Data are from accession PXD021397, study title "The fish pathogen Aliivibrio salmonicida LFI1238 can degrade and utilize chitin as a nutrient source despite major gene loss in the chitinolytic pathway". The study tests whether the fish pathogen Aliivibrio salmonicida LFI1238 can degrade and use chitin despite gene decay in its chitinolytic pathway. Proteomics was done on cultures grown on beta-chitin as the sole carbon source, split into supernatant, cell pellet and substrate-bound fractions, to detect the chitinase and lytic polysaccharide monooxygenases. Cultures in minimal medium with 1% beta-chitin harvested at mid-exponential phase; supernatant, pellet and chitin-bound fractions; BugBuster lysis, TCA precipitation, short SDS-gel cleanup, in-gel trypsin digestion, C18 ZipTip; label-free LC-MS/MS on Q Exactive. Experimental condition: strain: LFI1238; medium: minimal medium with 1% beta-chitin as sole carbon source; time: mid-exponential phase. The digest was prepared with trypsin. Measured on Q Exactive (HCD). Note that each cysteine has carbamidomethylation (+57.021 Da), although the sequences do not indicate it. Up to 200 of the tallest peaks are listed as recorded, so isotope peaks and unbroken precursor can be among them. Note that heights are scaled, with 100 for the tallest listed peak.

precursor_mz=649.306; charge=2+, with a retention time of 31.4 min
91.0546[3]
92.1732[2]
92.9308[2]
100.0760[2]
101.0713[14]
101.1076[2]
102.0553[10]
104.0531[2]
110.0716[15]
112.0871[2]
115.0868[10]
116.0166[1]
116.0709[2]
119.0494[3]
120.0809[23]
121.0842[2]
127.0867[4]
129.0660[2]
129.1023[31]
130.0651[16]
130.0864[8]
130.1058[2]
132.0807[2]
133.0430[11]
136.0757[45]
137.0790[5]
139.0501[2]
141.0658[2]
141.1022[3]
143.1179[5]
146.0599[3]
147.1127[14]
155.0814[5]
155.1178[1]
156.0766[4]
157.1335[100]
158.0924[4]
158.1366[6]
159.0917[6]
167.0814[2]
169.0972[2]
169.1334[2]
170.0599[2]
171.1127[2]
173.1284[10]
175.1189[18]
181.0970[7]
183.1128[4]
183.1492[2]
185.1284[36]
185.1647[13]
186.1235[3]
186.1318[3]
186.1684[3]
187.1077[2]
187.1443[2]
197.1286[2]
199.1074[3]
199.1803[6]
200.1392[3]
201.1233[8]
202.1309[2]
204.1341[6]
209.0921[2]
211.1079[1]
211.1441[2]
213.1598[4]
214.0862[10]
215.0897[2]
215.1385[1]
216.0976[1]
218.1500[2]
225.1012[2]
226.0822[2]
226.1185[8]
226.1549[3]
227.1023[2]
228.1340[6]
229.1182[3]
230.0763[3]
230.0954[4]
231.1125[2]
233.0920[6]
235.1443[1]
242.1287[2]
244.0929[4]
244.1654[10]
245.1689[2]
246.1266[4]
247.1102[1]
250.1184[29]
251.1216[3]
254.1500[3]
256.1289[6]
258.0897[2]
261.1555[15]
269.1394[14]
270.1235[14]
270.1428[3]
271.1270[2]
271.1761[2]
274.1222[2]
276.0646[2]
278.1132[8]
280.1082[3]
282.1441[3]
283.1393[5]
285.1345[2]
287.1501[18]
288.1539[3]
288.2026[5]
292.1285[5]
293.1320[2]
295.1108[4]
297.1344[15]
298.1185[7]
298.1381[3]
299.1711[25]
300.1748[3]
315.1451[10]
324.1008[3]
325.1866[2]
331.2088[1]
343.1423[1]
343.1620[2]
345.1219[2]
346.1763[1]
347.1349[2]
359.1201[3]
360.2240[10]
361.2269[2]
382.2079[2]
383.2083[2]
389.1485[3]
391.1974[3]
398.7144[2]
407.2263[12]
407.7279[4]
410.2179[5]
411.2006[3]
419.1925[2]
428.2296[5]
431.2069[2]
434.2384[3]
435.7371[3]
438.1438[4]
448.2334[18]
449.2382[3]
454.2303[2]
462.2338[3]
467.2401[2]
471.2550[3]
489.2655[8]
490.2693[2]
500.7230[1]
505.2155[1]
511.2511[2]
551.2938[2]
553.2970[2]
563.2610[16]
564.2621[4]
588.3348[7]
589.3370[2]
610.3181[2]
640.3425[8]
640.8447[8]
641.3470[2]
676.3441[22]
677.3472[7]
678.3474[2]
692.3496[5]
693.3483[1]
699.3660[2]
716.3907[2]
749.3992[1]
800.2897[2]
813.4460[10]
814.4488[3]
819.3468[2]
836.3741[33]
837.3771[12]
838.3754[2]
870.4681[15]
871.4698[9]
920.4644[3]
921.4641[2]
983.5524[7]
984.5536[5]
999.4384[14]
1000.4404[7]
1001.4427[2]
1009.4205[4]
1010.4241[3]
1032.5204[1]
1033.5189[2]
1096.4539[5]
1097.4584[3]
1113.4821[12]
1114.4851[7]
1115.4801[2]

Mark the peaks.
175.1189 -> y1+, 288.2026 -> y2+, 448.2334 -> y3+, 563.2610 -> y4+, 676.3441 -> y5+, 836.3741 -> y6+, 999.4384 -> y7+, 1113.4821 -> y8+, 185.1284 -> b2+, 299.1711 -> b3+, 462.2338 -> b4+, 158.0924 -> y1-NH3+, 431.2069 -> y3-NH3+, 819.3468 -> y6-NH3+, 1096.4539 -> y8-NH3+, 282.1441 -> b3-NH3+, 157.1335 -> a2+, 271.1761 -> a3+, 434.2384 -> a4+, 389.1485 -> CLD internal, 391.1974 -> INY internal, 438.1438 -> NYC internal, 112.0871 -> imm. R-NH3, 133.0430 -> imm. C(cam), 136.0757 -> imm. Y, 137.0790 -> imm. Y isotope, 158.1366 -> a2+ isotope, 186.1318 -> b2+ isotope, 300.1748 -> b3+ isotope, 449.2382 -> y3+ isotope, 564.2621 -> y4+ isotope, 677.3472 -> y5+ isotope, 678.3474 -> y5+ 2nd isotope, 837.3771 -> y6+ isotope, 838.3754 -> y6+ 2nd isotope, 1000.4404 -> y7+ isotope, 1001.4427 -> y7+ 2nd isotope, 1097.4584 -> y8-NH3+ isotope, 1114.4851 -> y8+ isotope, 1115.4801 -> y8+ 2nd isotope

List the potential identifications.
AINYCLDCLR, 0.99
Probable second peptide in the scan: QWLGPQVEVGGK, charge 2, m/z 649.35; its peaks: 147.1127 -> y1+, 204.1341 -> y2+, 261.1555 -> y3+, 315.1451 -> b2+, 360.2240 -> y4+, 428.2296 -> b3+, 489.2655 -> y5+, 588.3348 -> y6+, 716.3907 -> y7+, 813.4460 -> y8+, 870.4681 -> y9+, 983.5524 -> y10+